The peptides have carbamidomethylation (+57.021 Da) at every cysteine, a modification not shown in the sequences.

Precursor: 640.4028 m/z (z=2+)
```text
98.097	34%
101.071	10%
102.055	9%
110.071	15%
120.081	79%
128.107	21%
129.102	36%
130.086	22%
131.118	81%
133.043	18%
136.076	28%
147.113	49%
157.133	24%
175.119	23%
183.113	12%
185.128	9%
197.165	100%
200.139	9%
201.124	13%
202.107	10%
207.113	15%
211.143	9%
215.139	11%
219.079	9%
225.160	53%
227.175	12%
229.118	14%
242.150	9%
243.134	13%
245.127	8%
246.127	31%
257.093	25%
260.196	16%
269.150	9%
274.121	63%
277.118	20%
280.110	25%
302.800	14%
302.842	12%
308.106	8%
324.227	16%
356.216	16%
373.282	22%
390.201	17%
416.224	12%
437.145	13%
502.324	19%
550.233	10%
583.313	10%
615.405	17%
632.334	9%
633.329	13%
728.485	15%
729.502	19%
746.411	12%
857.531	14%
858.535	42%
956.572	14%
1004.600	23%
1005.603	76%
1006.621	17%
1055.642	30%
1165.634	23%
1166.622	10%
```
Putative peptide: [Delta:H(2)C(2)]-VVVEQLNLLVK
How sure: 30%
Fragment assignments: 98.097 -> a1, 101.071 -> Q immonium, 102.055 -> E immonium, 129.102 -> y1-H2O, 130.086 -> y1-NH3, 147.113 -> y1, 197.165 -> a2, 225.160 -> b2, 324.227 -> b3, 956.572 -> y8, 1055.642 -> y9

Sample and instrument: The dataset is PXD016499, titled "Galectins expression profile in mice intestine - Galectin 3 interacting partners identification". Sample organism: Mus musculus. Sample details: strain: C57BL/6; material: jejunum enterocytes. The protease used was trypsin. The fragmentation method was HCD.